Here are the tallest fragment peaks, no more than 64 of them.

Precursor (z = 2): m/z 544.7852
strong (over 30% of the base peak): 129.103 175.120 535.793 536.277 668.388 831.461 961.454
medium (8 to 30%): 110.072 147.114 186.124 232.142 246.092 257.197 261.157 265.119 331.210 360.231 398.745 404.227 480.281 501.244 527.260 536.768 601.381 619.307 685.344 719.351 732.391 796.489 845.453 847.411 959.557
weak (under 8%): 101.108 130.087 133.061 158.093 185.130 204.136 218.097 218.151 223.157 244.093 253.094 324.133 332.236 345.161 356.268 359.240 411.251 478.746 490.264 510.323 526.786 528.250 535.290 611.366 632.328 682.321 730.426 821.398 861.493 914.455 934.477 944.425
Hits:
- HIRYDAASR (strong, 90%)
Modifications: none | Bonds covered: 3 of 8 | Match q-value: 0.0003 | Source protein: Methylthioribose-1-phosphate isomerase (mtnA, Q72FX9) | Location: 4-12
Identified fragments:
- y1, 175.120
- y4, 404.227
- y6, 682.321
- b5, 685.344
- b8, 914.455
- y1-17, 158.093
- y5-18, 501.244
- y7-17, 821.398
- y8-17, 934.477
- a2, 223.157
- precursor-17^2, 536.277
- Imm-H, 110.072

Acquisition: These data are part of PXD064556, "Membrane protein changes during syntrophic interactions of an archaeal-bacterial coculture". The study's record names Nitratidesulfovibrio vulgaris str. Hildenborough and Methanococcus maripaludis S2. Sample conditions: material: whole cells; medium: CCMA medium, anaerobic, 37 °C; time: stationary phase. The digestion used trypsin. Instrument used: Orbitrap Exploris 480. Fragmentation used: HCD.